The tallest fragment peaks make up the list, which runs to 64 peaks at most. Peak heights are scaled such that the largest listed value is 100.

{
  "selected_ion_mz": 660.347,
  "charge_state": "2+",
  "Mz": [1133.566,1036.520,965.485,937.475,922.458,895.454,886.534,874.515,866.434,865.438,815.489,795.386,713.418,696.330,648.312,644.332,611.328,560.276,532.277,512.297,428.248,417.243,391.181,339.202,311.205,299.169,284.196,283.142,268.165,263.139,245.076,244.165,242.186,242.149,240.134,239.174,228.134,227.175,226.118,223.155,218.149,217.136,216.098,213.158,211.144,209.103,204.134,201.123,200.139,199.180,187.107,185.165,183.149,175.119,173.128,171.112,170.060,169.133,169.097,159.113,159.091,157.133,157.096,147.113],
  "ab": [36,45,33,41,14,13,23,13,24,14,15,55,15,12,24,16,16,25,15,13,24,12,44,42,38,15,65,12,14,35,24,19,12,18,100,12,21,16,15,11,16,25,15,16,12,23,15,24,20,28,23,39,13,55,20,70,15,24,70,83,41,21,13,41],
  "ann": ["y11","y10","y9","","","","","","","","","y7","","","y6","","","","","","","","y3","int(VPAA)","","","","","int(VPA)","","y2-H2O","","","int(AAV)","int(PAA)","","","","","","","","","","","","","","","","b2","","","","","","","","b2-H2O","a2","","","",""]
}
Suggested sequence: SVPAAVFGSLKED (confidence 0.99)
Modifications: none; Chemical formula: C59H94N14O20; Calculated monoisotopic mass: 1318.6769 Da; Matched intensity: 35%; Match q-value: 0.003; Protein match: Pre-mRNA-splicing factor SYF1 (XAB2, Q9HCS7); Organism: Homo sapiens; Peptide ends: one end was not made by the enzyme

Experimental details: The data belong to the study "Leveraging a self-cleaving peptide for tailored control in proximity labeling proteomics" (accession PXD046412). The biological material was derived from Homo sapiens. Experimental condition: material: cells; extract: streptavidin pull-down of biotinylated proteins. Cleaved with trypsin. The instrument in this experiment was Q Exactive HF. Fragment peaks have been charge-reduced to 1+ wherever their charge could be determined.